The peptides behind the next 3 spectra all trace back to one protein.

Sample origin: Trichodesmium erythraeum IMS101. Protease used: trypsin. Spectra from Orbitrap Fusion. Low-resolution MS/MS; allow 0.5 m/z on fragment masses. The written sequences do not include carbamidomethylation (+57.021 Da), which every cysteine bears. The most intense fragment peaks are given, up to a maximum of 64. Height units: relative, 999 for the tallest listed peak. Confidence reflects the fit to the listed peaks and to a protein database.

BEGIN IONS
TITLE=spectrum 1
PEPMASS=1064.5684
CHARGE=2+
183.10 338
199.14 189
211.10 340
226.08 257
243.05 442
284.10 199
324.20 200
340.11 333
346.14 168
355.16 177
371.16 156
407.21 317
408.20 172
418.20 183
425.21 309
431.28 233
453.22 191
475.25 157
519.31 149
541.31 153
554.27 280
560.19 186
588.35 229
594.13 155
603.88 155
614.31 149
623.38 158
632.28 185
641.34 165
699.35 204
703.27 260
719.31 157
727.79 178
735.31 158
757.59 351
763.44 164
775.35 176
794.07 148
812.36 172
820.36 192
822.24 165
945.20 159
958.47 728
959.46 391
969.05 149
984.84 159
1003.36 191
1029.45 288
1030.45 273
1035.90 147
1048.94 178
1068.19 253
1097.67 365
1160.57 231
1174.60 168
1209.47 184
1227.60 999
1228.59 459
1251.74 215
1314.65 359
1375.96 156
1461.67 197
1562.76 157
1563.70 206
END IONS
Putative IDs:
#1 NQPLLTFSPTAPSADLGSAIK, probability 0.99
Fragment ions: b2-17 (226.08); b2 (243.05); b3 (340.11); y4 (418.20); a4 (425.21); b4 (453.22); y5 (475.25); y6 (588.35); y13^2 (614.31); y7 (703.27); y10 (958.47); y10 M+1 (959.46); y11 (1029.45); y13 (1227.60); y13 M+1 (1228.59); y14 (1314.65); y15 (1461.67); y16 (1562.76)

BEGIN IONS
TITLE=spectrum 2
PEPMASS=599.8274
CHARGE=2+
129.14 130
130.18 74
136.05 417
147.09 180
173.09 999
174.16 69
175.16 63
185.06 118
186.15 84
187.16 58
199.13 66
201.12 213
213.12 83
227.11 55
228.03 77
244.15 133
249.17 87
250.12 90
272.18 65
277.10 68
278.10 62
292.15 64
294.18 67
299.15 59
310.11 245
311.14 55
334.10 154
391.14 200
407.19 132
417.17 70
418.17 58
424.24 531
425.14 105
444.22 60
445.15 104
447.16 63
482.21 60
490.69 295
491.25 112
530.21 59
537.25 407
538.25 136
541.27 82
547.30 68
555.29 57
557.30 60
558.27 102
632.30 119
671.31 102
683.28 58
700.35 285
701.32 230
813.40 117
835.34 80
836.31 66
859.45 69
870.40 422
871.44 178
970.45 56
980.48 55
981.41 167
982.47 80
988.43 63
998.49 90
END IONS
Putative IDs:
#1 SLQGLYINYK, probability 0.99
Fragment ions: y1-18 (129.14); Imm-Y (136.05); y1 (147.09); a2 (173.09); b2 (201.12); y2-18 (292.15); y2 (310.11); y3-17 or y6^2 (407.19); y3 (424.24); y3 M+1 (425.14); b5-17 (482.21); y4 (537.25); y4 M+1 (538.25); y5-17 (683.28); y5 (700.35); y6 (813.40); y7 (870.40); y8-18 (980.48); y8 (998.49)

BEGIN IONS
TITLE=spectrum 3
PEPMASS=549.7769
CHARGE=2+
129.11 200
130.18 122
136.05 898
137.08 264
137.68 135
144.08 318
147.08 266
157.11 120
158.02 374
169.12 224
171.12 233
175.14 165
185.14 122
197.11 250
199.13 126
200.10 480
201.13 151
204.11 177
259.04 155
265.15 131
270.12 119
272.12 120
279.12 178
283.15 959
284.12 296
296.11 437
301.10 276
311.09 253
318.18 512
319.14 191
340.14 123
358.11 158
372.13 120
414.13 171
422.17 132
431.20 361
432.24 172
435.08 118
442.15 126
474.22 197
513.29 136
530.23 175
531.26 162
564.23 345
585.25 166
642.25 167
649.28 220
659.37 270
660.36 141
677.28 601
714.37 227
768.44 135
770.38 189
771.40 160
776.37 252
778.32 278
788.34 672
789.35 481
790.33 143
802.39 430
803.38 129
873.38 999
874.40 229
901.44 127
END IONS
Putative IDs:
#1 FYEEVLNGK, probability 0.99
Fragment ions: y1-18 (129.11); Imm-Y (136.05); y1 (147.08); y2 (204.11); a2 (283.15); y3-17 (301.10); b2 (311.09); y3 (318.18); b3-18 (422.17); y4 (431.20); y5-17 (513.29); y5 (530.23); y6 (659.37); y6 M+1 (660.36); y7-18 (770.38); y7 (788.34)

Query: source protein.
Chromosome segregation ATPase-like protein (Tery_1351, Q116B0).

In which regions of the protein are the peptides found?
NQPLLTFSPTAPSADLGSAIK (86-106), FYEEVLNGK (117-125), SLQGLYINYK (171-180).

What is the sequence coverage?
Of 726 residues, they cover 40 (6%).